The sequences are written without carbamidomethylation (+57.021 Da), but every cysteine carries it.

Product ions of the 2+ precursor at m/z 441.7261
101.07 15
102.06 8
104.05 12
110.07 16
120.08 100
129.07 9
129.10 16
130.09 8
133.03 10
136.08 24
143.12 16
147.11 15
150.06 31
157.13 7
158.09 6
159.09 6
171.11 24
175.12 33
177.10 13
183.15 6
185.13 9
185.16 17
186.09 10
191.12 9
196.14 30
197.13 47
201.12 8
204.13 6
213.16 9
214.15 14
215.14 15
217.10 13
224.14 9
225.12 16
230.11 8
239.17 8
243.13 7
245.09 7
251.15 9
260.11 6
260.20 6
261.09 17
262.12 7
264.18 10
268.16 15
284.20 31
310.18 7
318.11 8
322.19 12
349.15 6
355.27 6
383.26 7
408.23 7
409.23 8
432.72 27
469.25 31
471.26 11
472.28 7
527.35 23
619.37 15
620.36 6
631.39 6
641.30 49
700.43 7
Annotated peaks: y1 (175.12) | y2 (322.19) | y3 (469.25) | y5 (641.30) | y1-NH3 (158.09) | b2-H2O (224.14) | b2-NH3 (225.12) | a1 (101.07) | a2 (214.15) | p-H2O^2 (432.72) | Imm-F (120.08)
Candidates:
1) QLGDFFR (prob. 0.98)
Modified residues: none | Theoretical neutral mass: 881.4396 Da | Precursor error: -2.2 ppm | Measured neutral mass: 881.438 Da | Order not shown by the fragments: Q1-L2, G3-D4

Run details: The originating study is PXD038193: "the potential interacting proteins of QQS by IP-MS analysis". The sample was obtained from Arabidopsis thaliana. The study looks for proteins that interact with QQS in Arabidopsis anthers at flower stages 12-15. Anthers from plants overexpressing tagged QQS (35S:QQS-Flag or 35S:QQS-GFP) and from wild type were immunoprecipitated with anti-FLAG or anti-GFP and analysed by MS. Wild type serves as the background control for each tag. Experimental condition: material: anthers; time: flower stage 12-15; genotype: QQS overexpression (35S:QQS-Flag); extract: anti-FLAG immunoprecipitation. Digestion protease: trypsin. Precursors were fragmented using HCD; instrument: LTQ.